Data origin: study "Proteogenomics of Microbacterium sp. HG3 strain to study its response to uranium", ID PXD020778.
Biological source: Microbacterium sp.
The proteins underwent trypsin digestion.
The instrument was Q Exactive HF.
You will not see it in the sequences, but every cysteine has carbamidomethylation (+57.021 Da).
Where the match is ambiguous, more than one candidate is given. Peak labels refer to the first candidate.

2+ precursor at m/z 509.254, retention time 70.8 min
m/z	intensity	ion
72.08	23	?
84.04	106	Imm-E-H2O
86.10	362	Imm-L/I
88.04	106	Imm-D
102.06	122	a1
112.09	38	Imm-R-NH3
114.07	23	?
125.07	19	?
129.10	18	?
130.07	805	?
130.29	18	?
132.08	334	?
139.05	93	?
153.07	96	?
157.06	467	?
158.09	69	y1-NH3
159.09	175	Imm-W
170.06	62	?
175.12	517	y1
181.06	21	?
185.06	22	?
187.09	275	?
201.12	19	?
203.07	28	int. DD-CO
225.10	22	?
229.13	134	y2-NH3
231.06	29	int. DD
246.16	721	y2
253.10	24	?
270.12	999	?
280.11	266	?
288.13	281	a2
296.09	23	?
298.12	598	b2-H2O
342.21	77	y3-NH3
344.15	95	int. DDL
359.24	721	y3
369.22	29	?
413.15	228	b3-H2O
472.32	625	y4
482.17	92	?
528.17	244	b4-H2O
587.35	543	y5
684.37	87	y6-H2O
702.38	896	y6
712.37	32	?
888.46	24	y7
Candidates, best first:
1. EWDDLLAR: 0.99
Theoretical neutral mass: 1016.4927 Da; Share of listed intensity explained: 64%; Backbone bonds with an ion: 7 of 7; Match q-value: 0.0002; Observed mass: 1016.493 Da; Order not fixed by the main ion series: none